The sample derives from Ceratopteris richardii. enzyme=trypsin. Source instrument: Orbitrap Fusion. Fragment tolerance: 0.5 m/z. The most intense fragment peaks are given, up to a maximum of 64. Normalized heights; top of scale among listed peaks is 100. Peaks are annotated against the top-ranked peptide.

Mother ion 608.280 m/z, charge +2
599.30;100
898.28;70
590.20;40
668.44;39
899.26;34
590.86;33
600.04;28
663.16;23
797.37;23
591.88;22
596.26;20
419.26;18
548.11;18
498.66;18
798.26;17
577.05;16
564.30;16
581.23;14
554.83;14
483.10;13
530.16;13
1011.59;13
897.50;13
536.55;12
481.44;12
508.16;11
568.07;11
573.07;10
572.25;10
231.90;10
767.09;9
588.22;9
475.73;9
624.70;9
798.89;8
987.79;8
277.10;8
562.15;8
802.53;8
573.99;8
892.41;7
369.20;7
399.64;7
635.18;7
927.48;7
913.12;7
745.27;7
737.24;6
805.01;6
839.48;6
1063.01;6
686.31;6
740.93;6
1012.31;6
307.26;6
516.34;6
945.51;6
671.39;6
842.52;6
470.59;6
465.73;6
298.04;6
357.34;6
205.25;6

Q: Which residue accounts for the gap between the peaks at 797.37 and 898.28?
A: Between the peaks lies a gap of 100.91, matching threonine (T), for which the residue mass is 101.05.

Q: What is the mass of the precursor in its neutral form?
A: Using (m/z − 1.00728) × 2, the mass is 1214.545 Da.

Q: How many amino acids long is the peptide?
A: 11 residues in total.

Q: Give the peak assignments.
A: 205.25 = b2; 419.26 = b4; 530.16 = b5-H2O; 548.11 = b5; 599.30 = precursor-H2O^2; 668.44 = y6; 797.37 = y7; 897.50 = b8; 898.28 = y8; 899.26 = y8 iso1; 1011.59 = y9

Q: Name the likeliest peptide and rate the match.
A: FGITEAYDGDK [98%]